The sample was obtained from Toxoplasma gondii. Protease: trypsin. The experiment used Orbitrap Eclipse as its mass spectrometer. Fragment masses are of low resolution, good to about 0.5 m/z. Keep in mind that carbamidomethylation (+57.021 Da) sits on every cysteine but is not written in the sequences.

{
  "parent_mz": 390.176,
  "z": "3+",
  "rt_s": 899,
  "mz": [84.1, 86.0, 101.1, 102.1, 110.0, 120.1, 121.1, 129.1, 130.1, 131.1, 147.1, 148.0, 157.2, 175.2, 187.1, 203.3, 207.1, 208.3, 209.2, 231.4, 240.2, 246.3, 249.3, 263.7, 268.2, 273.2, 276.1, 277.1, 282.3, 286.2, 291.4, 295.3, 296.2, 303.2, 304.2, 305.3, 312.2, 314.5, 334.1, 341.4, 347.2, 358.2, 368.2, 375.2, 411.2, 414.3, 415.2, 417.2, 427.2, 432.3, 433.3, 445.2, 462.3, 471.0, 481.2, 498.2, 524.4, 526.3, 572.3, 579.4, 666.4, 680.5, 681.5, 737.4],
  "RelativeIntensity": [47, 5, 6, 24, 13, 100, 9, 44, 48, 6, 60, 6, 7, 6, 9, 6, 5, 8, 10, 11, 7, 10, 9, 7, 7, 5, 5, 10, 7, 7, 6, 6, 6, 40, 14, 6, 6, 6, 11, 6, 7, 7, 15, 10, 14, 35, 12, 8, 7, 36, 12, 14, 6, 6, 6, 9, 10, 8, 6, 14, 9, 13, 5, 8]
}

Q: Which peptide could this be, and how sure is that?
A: M(ox)M(ox)HASFEGVK
Probability correct: 99%

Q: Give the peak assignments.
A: 147.1: y1 | 130.1: y1-NH3 | 129.1: y1-H2O | 303.2: y3 | 432.3: y4 | 414.3: y4-H2O or b3-H2O | 579.4: y5 | 110.0: immonium H | 433.3: y4 13C | 334.1: y6^2 | 277.1: b2-H2O | 246.3: y2 | 666.4: y6 | 462.3: b8^2

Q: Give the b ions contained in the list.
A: b8.

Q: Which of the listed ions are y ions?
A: y1, y2, y3, y4, y5 and y6.